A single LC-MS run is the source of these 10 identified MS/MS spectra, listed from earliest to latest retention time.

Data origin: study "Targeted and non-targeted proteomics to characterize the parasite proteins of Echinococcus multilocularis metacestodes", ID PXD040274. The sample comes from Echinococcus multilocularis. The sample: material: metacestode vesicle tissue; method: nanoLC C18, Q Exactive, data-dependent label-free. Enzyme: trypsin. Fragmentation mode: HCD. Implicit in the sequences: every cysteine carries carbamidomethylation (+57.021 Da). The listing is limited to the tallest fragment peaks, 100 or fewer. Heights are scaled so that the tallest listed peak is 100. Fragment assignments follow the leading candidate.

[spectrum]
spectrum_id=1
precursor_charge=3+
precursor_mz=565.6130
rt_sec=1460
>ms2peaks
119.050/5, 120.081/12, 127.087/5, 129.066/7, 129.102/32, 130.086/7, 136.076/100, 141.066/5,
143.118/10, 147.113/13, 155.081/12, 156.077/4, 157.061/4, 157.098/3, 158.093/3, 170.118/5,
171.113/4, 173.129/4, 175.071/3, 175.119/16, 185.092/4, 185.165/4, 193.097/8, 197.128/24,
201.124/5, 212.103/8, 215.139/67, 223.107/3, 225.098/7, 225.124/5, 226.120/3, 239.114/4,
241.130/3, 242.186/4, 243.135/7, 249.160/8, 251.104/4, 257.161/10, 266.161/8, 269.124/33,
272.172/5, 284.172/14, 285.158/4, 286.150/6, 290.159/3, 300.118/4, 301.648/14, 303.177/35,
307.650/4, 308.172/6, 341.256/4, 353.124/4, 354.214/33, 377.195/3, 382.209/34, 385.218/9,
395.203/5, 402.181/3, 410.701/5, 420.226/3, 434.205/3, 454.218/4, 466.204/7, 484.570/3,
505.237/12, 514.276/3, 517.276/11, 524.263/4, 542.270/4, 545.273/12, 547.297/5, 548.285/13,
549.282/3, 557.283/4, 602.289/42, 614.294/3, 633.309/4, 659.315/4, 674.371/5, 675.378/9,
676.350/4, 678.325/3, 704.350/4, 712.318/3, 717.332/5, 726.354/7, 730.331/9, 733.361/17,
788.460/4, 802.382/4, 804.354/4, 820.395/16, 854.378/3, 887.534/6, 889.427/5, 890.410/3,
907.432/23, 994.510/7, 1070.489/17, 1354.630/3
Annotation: 147.11 y1, 284.17 y2, 385.22 y3, 548.29 y4, 676.35 y5, 733.36 y6, 820.40 y7, 410.70 y7++, 907.43 y8, 454.22 y8++, 1070.49 y9, 1354.63 y13, 726.35 y14++, 484.57 y14+++, 243.14 b2, 129.10 y1-H2O, 130.09 y1-NH3, 266.16 y2-H2O, 659.32 y5-NH3, 802.38 y7-H2O, 402.18 y7-NH3++, 889.43 y8-H2O, 890.41 y8-NH3, 717.33 y14-H2O++, 225.12 b2-H2O, 215.14 a2, 212.10 PGG internal, 269.12 PGGG internal, 285.16 GGGI internal, 382.21 PGGGI internal, 545.27 PGGGIY internal, 136.08 Y immonium
Best candidate: ELPGGGIYSSGQYTHK at M+1
Posterior probability: 0.99
Lower-ranked matches: none found
Mods: none
Chemical formula: C75H112N20O25
Theoretical neutral mass: 1692.8107 Da
Matched intensity: 50%
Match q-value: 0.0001

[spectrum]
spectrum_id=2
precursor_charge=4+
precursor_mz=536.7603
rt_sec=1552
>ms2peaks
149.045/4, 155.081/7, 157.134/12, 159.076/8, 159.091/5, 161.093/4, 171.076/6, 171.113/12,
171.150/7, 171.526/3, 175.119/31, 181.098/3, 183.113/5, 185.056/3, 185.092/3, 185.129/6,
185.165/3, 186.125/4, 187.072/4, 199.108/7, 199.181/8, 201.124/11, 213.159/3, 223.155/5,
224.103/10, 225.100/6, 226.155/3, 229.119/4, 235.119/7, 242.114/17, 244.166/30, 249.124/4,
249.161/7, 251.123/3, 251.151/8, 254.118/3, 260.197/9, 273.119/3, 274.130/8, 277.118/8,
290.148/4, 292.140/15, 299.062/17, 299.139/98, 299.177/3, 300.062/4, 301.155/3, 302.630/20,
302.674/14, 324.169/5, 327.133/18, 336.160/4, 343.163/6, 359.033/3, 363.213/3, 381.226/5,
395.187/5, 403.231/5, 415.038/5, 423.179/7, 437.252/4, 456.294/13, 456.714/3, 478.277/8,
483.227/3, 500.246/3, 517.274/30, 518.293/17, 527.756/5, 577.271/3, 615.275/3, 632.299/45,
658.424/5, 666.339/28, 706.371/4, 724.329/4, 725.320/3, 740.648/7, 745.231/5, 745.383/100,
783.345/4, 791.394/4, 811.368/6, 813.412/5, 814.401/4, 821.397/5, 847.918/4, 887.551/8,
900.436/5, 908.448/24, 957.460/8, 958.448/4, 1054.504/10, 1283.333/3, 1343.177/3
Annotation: 244.17 y2, 381.23 y3, 478.28 y4, 666.34 y6, 813.41 y7, 900.44 y8, 957.46 y9, 1054.50 y10, 527.76 y10++, 159.08 b2, 226.16 y2-H2O, 363.21 y3-H2O, 242.11 b3-H2O, 811.37 b8-H2O, 456.71 b9-H2O++
Best candidate: ASTPTFSHTASPGSFMGPHPK at M+2
Posterior probability: 0.90
Lower-ranked matches: none found
Mods: none
Chemical formula: C95H140N26O29S
Theoretical neutral mass: 2141.0000 Da
Matched intensity: 16%
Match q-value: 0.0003

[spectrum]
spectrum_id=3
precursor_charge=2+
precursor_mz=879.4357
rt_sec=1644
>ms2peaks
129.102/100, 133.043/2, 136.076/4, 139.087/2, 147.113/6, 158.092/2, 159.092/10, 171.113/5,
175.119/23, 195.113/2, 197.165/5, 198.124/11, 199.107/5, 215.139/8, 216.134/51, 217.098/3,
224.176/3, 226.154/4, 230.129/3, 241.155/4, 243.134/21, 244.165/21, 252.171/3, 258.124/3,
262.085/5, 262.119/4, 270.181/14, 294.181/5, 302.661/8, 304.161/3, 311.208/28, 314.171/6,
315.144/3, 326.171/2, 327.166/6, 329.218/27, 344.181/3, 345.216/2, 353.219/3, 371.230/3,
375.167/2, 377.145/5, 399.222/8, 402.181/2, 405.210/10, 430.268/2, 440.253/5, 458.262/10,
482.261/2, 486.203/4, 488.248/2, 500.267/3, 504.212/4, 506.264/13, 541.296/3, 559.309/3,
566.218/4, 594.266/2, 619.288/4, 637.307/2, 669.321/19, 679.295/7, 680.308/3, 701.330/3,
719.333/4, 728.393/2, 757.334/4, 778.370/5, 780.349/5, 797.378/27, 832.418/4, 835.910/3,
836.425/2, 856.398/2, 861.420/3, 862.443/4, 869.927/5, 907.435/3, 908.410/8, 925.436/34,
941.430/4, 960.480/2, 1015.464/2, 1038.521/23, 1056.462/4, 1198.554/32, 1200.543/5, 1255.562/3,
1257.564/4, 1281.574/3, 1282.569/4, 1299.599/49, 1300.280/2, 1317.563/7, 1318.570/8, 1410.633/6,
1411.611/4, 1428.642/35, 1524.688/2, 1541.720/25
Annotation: 175.12 y1, 304.16 y2, 405.21 y3, 669.32 y5, 797.38 y6, 925.44 y7, 1038.52 y8, 1198.55 y9, 1299.60 y10, 1428.64 y11, 1541.72 y12, 216.13 b2, 329.22 b3, 458.26 b4, 559.31 b5, 719.33 b6, 832.42 b7, 960.48 b8, 158.09 y1-NH3, 488.25 y4-H2O, 780.35 y6-NH3, 907.44 y7-H2O, 908.41 y7-NH3, 1282.57 y10-NH3, 1410.63 y11-H2O, 1411.61 y11-NH3, 1524.69 y12-NH3, 198.12 b2-H2O, 199.11 b2-NH3, 311.21 b3-H2O, 440.25 b4-H2O, 541.30 b5-H2O, 701.33 b6-H2O, 430.27 a4, 869.93 p-H2O++, 215.14 LE-CO internal, 243.13 LE internal, 262.09 TC internal, 326.17 LET-H2O internal, 344.18 LET internal, 353.22 KLE-H2O internal, 371.23 KLE internal, 375.17 TCL internal, 402.18 CLQ internal, 504.21 LETC internal, 133.04 C(cam) immonium, 136.08 Y immonium
Best candidate: SKLETCLQQYTTER at M+1
Posterior probability: 0.99
Lower-ranked matches: none found
Mods: only the fixed ones
Chemical formula: C73H121N21O27S
Theoretical neutral mass: 1755.8461 Da
Matched intensity: 61%
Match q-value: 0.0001

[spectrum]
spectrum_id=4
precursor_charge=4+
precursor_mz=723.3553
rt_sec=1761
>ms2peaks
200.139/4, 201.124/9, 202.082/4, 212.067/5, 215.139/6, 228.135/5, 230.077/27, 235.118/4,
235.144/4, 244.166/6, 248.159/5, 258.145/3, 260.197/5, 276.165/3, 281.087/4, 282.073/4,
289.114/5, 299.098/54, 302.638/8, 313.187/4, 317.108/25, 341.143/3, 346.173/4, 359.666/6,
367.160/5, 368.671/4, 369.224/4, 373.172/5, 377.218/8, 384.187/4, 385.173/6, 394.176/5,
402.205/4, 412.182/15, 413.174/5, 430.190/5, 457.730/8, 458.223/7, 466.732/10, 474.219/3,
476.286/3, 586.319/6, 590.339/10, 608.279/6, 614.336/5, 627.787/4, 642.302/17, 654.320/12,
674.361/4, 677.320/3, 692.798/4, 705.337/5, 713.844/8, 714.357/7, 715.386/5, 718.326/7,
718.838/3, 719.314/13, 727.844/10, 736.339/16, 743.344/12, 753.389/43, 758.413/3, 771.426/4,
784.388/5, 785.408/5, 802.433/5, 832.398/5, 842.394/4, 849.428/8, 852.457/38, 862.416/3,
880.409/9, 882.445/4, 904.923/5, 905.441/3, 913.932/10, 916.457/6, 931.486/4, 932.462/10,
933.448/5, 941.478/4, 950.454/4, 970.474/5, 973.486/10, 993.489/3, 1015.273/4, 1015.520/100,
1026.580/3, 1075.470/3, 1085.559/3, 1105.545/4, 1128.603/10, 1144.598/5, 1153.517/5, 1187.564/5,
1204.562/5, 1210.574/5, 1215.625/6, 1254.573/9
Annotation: 248.16 y2, 642.30 y5, 743.34 y6, 880.41 y7, 993.49 y8, 1153.52 y9, 385.17 y9+++, 1254.57 y10, 627.79 y10++, 677.32 y11++, 727.84 y12++, 784.39 y13++, 913.93 y16++, 970.47 y17++, 228.14 b2, 608.28 b6, 736.34 b7, 368.67 b7++, 849.43 b8, 950.45 b9, 904.92 y16-H2O++, 718.33 b7-H2O, 719.31 b7-NH3, 359.67 b7-H2O++, 832.40 b8-NH3, 932.46 b9-H2O, 933.45 b9-NH3, 466.73 b9-H2O++, 200.14 a2, 718.84 p-NH3++++, 258.15 LGS internal, 373.17 LGSD internal, 458.22 DQIT internal
Best candidate: QVAHGDQITLGSDITVTCLHTPCHTK at M+1
Posterior probability: 0.99
Lower-ranked matches: none found
Mods: only the fixed ones
Chemical formula: C121H197N37O41S2
Theoretical neutral mass: 2888.3909 Da
Matched intensity: 27%
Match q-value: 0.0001

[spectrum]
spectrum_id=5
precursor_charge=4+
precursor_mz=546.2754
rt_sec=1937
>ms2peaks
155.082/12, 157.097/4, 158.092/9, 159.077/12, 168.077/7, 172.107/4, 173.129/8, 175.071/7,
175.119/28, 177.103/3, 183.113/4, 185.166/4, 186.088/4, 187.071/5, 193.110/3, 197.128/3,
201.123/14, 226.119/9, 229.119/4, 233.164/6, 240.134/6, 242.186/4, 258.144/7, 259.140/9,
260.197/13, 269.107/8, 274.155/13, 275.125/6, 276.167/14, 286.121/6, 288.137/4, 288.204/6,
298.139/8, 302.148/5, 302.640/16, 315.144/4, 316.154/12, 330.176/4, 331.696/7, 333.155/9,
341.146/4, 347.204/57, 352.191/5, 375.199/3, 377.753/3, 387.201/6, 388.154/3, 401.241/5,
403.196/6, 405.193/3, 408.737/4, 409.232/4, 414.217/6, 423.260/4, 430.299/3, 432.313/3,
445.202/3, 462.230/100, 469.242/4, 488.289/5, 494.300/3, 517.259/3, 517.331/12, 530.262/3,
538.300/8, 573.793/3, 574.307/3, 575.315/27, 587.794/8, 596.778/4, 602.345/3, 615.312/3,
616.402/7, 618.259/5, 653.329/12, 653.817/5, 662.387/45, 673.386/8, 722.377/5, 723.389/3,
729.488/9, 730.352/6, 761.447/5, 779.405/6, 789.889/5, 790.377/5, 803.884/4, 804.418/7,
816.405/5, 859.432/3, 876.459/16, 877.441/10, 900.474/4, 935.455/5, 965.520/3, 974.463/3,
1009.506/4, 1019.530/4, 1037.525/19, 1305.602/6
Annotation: 175.12 y1, 276.17 y2, 347.20 y3, 462.23 y4, 575.32 y5, 722.38 y6, 779.41 y7, 876.46 y8, 201.12 b2, 316.15 b3, 900.47 b8, 1037.53 b9, 587.79 b10++, 730.35 b13++, 803.88 b14++, 158.09 y1-NH3, 259.14 y2-NH3, 330.18 y3-NH3, 445.20 y4-NH3, 859.43 y8-NH3, 183.11 b2-H2O, 298.14 b3-H2O, 173.13 a2, 155.08 PG internal, 159.08 DA-CO internal, 187.07 DA internal, 229.12 DI internal, 242.19 IK internal, 269.11 HM internal, 275.13 HH internal, 286.12 MPG internal, 302.15 PGF internal, 530.26 PGFLD internal
Best candidate: LSDIKDVEHHMPGFLDATR at M+1
Posterior probability: 0.99
Lower-ranked matches: none found
Mods: none
Chemical formula: C95H149N27O30S
Theoretical neutral mass: 2180.0684 Da
Matched intensity: 51%
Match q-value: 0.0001

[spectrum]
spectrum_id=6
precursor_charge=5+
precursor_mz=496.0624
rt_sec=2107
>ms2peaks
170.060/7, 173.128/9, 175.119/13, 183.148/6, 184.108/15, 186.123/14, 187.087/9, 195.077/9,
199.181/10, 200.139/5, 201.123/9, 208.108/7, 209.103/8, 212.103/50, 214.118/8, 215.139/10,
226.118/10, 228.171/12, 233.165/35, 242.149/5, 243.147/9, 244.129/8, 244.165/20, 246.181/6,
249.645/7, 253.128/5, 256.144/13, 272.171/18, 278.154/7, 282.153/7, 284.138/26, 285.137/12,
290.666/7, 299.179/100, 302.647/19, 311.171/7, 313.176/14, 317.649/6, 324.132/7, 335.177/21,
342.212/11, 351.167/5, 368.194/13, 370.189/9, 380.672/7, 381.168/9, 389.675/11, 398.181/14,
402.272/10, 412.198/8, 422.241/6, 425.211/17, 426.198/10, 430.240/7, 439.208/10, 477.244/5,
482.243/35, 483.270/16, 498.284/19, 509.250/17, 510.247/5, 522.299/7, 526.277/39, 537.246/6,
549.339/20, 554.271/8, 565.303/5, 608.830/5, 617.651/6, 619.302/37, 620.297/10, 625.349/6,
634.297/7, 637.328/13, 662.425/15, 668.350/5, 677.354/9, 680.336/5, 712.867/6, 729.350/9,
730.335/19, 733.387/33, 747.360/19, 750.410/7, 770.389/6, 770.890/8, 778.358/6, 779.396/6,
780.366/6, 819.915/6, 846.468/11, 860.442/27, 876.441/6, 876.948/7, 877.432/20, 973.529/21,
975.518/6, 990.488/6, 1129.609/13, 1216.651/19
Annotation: 278.15 y2, 335.18 y3, 482.24 y4, 619.30 y5, 747.36 y6, 860.44 y7, 973.53 y8, 1129.61 y10, 1216.65 y11, 608.83 y11++, 677.35 y12++, 712.87 y13++, 770.39 y14++, 819.92 y15++, 876.95 y16++, 228.17 b2, 342.21 b3, 625.35 b5, 313.18 b5++, 730.34 y6-NH3, 668.35 y12-H2O++, 422.24 b4-NH3, 226.12 SGV-H2O internal, 244.13 SGV internal, 311.17 PNV internal, 324.13 DAH internal, 398.18 NPW internal, 426.20 PNVD internal, 526.28 KNPW internal, 634.30 PNVDAH internal, 770.89 y14++ isotope
Best candidate: VKNPWPNVDAHSGVLLQHFGMK at M+2
Posterior probability: 0.99
Lower-ranked matches: none found
Mods: none
Chemical formula: C113H172N32O29S
Theoretical neutral mass: 2473.2689 Da
Matched intensity: 33%
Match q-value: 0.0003

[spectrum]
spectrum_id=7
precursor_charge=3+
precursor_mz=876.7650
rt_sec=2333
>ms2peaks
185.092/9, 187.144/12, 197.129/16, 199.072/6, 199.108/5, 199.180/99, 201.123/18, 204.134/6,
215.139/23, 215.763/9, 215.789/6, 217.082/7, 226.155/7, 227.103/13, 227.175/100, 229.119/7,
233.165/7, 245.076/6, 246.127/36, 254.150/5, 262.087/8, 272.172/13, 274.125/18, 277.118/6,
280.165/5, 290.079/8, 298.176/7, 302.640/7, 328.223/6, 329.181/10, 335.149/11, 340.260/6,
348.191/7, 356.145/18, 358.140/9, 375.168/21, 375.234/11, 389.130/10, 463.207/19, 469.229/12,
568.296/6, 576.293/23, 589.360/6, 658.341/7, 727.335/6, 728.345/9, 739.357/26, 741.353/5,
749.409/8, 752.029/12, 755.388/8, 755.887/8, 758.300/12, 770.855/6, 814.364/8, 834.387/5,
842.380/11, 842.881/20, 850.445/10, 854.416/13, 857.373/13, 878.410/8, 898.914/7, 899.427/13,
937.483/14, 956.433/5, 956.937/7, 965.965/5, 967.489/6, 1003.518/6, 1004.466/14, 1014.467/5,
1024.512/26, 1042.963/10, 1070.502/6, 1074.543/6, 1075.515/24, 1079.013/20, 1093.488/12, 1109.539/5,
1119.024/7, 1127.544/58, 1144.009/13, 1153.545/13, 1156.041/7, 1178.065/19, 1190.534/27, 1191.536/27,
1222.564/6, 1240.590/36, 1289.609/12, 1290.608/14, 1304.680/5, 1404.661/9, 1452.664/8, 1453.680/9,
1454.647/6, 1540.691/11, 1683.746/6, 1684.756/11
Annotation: 335.15 y2, 463.21 y3, 576.29 y4, 739.36 y5, 1004.47 y7, 1075.52 y8, 1190.53 y9, 1289.61 y10, 1452.66 y11, 1683.75 y14, 842.38 y14++, 898.91 y15++, 956.43 y16++, 227.18 b2, 340.26 b3, 1191.54 y21-NH3++, 199.18 a2, 328.22 LIT internal, 389.13 TGDD internal, 842.88 y14++ isotope, 956.94 y16++ isotope, 1290.61 y10 isotope, 1684.76 y14 isotope
Best candidate: LLITTGDDLGSSYVDAQHYLQCR at M+3
Posterior probability: 0.99
Lower-ranked matches: none found
Mods: only the fixed ones
Chemical formula: C113H177N31O39S
Theoretical neutral mass: 2624.2541 Da
Matched intensity: 37%
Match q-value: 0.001

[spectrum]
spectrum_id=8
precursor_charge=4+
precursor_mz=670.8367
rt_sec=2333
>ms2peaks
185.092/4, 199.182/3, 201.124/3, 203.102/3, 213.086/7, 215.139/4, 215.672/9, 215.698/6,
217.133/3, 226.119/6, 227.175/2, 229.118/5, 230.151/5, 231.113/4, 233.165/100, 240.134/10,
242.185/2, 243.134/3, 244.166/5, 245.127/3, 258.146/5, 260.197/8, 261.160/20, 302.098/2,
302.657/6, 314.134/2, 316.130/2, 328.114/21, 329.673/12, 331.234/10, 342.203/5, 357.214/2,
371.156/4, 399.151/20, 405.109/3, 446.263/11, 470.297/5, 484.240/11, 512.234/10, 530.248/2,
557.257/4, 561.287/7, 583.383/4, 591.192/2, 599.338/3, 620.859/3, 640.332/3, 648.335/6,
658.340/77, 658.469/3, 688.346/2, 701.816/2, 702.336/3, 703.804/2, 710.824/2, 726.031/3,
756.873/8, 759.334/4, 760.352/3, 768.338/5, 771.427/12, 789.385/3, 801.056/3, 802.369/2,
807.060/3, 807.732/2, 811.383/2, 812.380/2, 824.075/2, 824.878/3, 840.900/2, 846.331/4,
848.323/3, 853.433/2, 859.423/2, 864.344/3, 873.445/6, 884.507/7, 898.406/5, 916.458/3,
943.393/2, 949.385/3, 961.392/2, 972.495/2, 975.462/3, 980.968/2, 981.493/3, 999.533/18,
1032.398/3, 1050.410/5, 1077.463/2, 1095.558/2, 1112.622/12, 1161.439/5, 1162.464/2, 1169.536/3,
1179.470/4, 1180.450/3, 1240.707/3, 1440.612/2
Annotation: 260.20 y2, 331.23 y3, 446.26 y4, 561.29 y5, 658.34 y6, 329.67 y6++, 771.43 y7, 884.51 y8, 999.53 y9, 1112.62 y10, 1240.71 y11, 620.86 y11++, 807.06 y20+++, 261.16 b2, 840.90 b13++, 898.41 b14++, 242.19 y2-H2O, 640.33 y6-H2O, 233.17 a2, 185.09 PD-CO internal, 199.18 LL-CO internal, 201.12 ID-CO internal, 203.10 TT internal, 213.09 PD internal, 215.14 IE-CO internal, 227.18 LL internal, 229.12 ID internal, 230.15 TK internal, 240.13 EK-H2O internal, 243.13 IE internal, 258.15 EK internal, 302.10 DDA internal, 316.13 EW internal, 328.11 PDD internal, 342.20 IDL internal, 357.21 KID internal, 399.15 PDDA internal, 405.11 DCE internal, 470.30 KIDL internal, 512.23 PDDAL internal
Best candidate: FIETTKDCEWEKIDLLPDDALK at M+1
Posterior probability: 0.99
Lower-ranked matches: none found
Mods: only the fixed ones
Chemical formula: C120H187N27O40S
Theoretical neutral mass: 2678.3149 Da
Matched intensity: 68%
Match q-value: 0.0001

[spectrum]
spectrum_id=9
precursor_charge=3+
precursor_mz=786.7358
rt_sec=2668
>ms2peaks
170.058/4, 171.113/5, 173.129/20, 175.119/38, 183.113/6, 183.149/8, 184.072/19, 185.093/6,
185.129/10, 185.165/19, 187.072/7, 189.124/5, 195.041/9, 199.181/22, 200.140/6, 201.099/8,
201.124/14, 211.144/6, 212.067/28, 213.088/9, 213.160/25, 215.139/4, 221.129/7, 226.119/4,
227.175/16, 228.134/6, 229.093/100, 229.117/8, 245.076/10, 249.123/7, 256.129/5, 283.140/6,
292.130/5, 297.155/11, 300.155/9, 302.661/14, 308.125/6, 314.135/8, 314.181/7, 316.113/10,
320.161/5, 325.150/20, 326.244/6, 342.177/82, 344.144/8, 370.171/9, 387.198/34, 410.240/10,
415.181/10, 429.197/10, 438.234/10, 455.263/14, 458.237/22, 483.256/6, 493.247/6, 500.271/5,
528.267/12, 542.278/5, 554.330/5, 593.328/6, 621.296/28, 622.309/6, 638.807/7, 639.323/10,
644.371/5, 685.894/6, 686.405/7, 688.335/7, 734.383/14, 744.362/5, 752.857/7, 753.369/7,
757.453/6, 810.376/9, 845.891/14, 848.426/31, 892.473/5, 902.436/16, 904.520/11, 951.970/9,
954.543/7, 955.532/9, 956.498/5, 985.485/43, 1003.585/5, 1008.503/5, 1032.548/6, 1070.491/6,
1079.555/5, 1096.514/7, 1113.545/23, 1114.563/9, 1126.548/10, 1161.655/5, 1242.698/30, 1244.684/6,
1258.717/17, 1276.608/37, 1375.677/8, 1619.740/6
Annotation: 175.12 y1, 387.20 y3, 458.24 y4, 621.30 y5, 734.38 y6, 848.43 y7, 985.49 y8, 493.25 y8++, 1113.55 y9, 1276.61 y10, 638.81 y10++, 1375.68 y11, 688.34 y11++, 752.86 y12++, 1619.74 y13, 810.38 y13++, 845.89 y14++, 902.44 y15++, 951.97 y16++, 229.09 b2, 342.18 b3, 455.26 b4, 554.33 b5, 370.17 y3-NH3, 1096.51 y9-NH3, 212.07 b2-NH3, 325.15 b3-NH3, 438.23 b4-NH3, 201.10 a2, 314.18 a3, 185.09 PD-CO internal, 185.13 LA internal, 185.17 LV-CO internal, 187.07 AD internal, 199.18 LL-CO internal, 200.14 NL-CO internal, 201.12 EV-CO internal, 213.09 PD internal, 213.16 LV internal, 227.18 LL internal, 228.13 NL internal, 229.12 EV internal, 245.08 DE internal, 292.13 YQ internal, 300.16 LAD internal, 316.11 ADE internal, 326.24 LLV internal, 344.14 DEV internal, 415.18 ADEV internal, 429.20 LADE internal
Best candidate: NNLLVLADEVYQHNIYAPDR at M+1
Posterior probability: 0.99
Lower-ranked matches: none found
Mods: none
Chemical formula: C105H161N29O33
Theoretical neutral mass: 2356.1812 Da
Matched intensity: 69%
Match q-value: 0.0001

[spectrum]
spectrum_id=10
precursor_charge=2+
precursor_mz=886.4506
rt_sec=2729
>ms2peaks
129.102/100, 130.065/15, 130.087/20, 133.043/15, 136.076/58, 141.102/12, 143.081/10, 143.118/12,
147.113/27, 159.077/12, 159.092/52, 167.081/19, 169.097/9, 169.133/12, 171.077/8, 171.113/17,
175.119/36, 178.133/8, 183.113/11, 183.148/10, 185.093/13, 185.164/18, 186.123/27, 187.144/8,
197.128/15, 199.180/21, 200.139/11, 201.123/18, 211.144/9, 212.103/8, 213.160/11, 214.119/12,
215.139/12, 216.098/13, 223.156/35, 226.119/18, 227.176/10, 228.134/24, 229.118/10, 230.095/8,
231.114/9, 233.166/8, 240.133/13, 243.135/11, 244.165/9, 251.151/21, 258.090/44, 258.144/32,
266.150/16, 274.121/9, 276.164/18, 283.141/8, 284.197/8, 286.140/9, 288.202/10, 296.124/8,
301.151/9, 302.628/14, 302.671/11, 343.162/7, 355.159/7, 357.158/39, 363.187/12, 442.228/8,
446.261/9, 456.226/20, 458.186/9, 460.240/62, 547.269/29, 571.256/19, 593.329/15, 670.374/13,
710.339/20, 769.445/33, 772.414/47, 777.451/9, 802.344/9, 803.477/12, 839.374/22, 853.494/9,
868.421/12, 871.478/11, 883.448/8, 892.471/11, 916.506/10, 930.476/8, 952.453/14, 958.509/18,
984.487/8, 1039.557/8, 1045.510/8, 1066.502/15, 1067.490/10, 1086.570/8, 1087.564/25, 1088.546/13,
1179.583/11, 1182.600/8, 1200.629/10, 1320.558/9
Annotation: 175.12 y1, 772.41 y6, 871.48 y7, 958.51 y8, 1087.56 y9, 1200.63 y10, 214.12 b2, 343.16 b3, 458.19 b4, 186.12 a2
Best candidate: NVEDLLESVPQMIQR at M+1
Posterior probability: 0.85
Lower-ranked matches: none found
Mods: none
Chemical formula: C75H127N21O26S
Theoretical neutral mass: 1769.8982 Da
Matched intensity: 12%
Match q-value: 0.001